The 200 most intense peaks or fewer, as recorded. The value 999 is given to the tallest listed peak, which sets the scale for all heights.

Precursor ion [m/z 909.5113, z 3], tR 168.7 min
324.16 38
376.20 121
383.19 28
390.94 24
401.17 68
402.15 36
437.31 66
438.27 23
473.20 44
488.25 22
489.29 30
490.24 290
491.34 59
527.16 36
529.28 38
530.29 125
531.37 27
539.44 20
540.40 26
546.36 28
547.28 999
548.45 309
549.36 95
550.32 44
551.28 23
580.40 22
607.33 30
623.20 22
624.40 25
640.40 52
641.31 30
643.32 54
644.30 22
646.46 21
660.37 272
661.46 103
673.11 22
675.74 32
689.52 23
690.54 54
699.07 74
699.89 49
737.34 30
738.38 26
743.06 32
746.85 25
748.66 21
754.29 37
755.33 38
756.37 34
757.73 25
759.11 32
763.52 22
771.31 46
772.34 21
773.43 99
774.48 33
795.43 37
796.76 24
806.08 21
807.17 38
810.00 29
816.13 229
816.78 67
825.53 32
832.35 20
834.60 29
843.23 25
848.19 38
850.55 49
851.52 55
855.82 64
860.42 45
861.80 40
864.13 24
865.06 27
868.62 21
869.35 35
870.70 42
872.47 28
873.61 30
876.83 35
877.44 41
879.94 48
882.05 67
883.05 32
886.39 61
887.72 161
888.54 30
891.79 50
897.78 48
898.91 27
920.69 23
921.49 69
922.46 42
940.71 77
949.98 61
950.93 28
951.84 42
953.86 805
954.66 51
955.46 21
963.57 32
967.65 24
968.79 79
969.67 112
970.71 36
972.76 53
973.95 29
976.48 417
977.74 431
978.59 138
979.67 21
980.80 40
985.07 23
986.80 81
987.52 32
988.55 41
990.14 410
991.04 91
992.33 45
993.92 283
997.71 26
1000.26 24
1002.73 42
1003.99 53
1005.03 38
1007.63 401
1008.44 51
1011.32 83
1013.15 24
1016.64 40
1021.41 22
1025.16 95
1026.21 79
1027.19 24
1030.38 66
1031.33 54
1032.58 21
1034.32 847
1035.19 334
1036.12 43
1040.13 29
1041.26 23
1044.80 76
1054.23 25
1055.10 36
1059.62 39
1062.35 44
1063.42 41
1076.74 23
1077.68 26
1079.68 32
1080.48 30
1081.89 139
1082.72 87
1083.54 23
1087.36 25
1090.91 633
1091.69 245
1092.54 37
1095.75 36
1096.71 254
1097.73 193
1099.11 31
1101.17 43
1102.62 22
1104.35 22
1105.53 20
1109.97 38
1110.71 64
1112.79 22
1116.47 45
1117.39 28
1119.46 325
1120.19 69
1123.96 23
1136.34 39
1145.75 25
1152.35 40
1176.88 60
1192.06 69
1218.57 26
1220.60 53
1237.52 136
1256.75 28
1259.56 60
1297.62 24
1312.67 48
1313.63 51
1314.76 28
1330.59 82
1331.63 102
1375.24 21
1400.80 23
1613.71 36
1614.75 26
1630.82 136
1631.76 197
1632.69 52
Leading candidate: VELNALMTDETISNVPILILGNK[+229.1629]
P(correct): 99%
Modifications: a TMT 6/10/11-plex tag on K23; Calculated mass: 2725.5139 Da; Precursor error: -0.7 ppm; Explained intensity: 38%; Cleavages seen: 13 of 22; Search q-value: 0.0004
Peak identities: y1 +K[+229.1629] = 376.20 | y2 +N = 490.24 | y3 +G = 547.28 | y4 +L = 660.37 | y5 +I = 773.43 | y8 +PIL = 1096.71 | b5 = 527.16 | b6 +L = 640.40 | b7 +M = 771.31 | b8 +T = 872.47 | b9 +D = 987.52 | b10 +E = 1116.47 | b12 +TI = 1330.59 | b15 +SNV = 1630.82 | b15++ = 816.13 | b18++ +PIL = 977.74 | b19++ +I = 1034.32 | b20++ +L = 1090.91 | b21++ +G = 1119.46 | y3-NH3 = 530.29 | y16-H2O++ = 969.67 | b19-H2O++ = 1025.16 | y2 iso1 = 491.34 | y3-NH3 iso1 = 531.37 | y3 iso1 = 548.45 | y4 iso1 = 661.46 | b7 iso1 = 772.34 | y5 iso1 = 774.48 | y8 iso1 = 1097.73 | b10 iso1 = 1117.39

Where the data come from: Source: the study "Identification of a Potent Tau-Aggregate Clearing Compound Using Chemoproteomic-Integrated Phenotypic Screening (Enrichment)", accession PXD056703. Sample: Homo sapiens. Live SH-SY5Y cells treated with probe (5 µM) ± competitor (25 µM) 30 min; lysis, CuAAC click to biotin-azide, MeOH/CHCl3 precipitation, reduction/alkylation, streptavidin enrichment, on-bead trypsin digestion, TMT labelling, fractionation; Orbitrap Fusion Lumos. The sample: strain: SH-SY5Y; material: cell lysate; extract: streptavidin enrichment of probe-labelled proteins. The digest was prepared with trypsin. Acquisition: CID on Orbitrap Fusion Lumos. Fragment tolerance: 0.5 m/z.